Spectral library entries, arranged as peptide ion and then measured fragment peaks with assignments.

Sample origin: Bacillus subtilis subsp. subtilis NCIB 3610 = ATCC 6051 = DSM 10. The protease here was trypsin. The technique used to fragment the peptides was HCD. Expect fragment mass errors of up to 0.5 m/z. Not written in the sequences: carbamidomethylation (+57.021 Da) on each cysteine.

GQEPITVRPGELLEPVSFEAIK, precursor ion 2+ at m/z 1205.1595
207.16 18
235.17 30
260.26 64 = y2+
266.22 19
284.24 26
292.17 18
315.12 23 = b3+
331.27 72 = y3+
332.22 16
348.16 16
364.16 26
435.14 26
442.23 17 = y4-H2O+
460.20 46 = y4+
461.22 18 = y4+ iso1
560.21 31
607.30 28 = y5+
608.32 15
631.25 41
639.40 16 = b12++
694.32 47 = y6+
695.33 27 = y6+ iso1
716.26 15 = y13++
761.03 15
809.57 15
881.42 30 = b8+
882.51 19 = b8+ iso1
890.43 63 = y8+
891.51 57
943.40 16
1040.29 26
1048.66 100
1075.93 33
1113.23 19
1132.78 28
1164.61 17 = b11+
1187.85 15
1192.68 16
1196.50 26
1197.27 40
Est. probability: 0.99

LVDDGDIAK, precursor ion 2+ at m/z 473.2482
201.14 3 = y2-NH3+
213.20 18 = b2+
214.18 2
218.17 23 = y2+
231.08 7
237.22 3
286.19 3
288.16 11
328.13 3 = b3+
331.21 17 = y3+
357.07 3
385.07 4
386.18 3
401.17 3
403.14 32
404.06 4
417.04 3
429.14 3 = y4-NH3+
446.26 3 = y4+
455.23 5
456.23 5
464.46 3
488.10 6
502.10 4
503.19 21 = y5+
504.17 3 = y5+ iso1
512.22 3
516.18 8
569.15 3
587.15 7
618.24 18 = y6+
619.29 4 = y6+ iso1
674.30 3
682.27 4
715.22 3 = y7-H2O+
716.21 3
733.23 100 = y7+
734.29 23 = y7+ iso1
832.36 26 = y8+
833.39 6 = y8+ iso1
Est. probability: 0.99

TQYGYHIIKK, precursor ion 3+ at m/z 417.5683
204.20 83
205.17 35
230.13 25 = b2+
247.13 13
251.19 12 = y4++
275.22 21 = y2+
287.20 32 = y7+++
288.19 20
304.19 25
305.23 17
319.90 12 = y5++
358.16 17
385.82 24
388.27 16 = y3+
391.79 27
403.16 18
404.20 22
408.61 30
429.99 38 = y7++
493.20 11
501.22 17 = y4+
502.53 21
511.48 59 = y8++
521.14 13
566.88 44
601.24 13
602.25 39
603.26 18
629.24 28
630.28 100
631.29 35
632.17 14
634.21 15
638.33 13 = y5+
659.30 16
686.24 12
687.25 45
688.25 19
705.29 27
858.40 16 = y7+
Est. probability: 0.99

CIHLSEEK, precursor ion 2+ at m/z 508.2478
201.11 14
237.21 5
246.11 16 = a2+
251.21 3
258.12 5 = y2-H2O+
276.32 5 = y2+
282.11 22
283.00 3
328.19 2
329.17 3
346.21 4
358.81 50
371.04 3
371.80 8 = y6++
408.34 9
411.18 7 = b3+
490.31 5
492.32 6 = y4+
499.28 9 = p-H2O++
500.17 5
524.10 2 = b4+
532.22 6
570.15 5
588.17 2
605.25 5 = y5+
619.28 15
620.36 2
698.27 4
699.41 3
716.31 100
717.43 19
722.31 2 = b6-H2O+
742.19 9 = y6+
743.19 2 = y6+ iso1
756.21 2
815.35 12
816.32 3
869.56 3 = b7+
888.41 3
916.35 4
Est. probability: 0.99

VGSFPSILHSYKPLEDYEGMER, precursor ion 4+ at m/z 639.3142
207.14 18
244.21 8 = b3+
246.16 5
274.15 8
280.24 6
298.24 9
345.24 6
464.10 6
492.24 14 = y4+
548.27 7
557.90 5
569.11 5
585.59 6
619.94 18 = y10++
621.20 11 = y5+
623.36 5
635.14 5
684.13 10
689.89 6 = y17+++
691.17 7
716.42 10
722.48 100 = y18+++
765.50 6 = y12++
771.42 18 = y19+++
784.23 13 = y6+
800.28 11
809.25 12 = y13++
813.45 11
819.49 25
868.79 5
877.88 31 = y14++
899.36 10 = y7+
926.45 5
934.45 18
991.10 5
1028.33 9 = y8+
1029.40 6 = y8+ iso1
1034.62 14
1074.12 7
1083.13 56
Est. probability: 0.99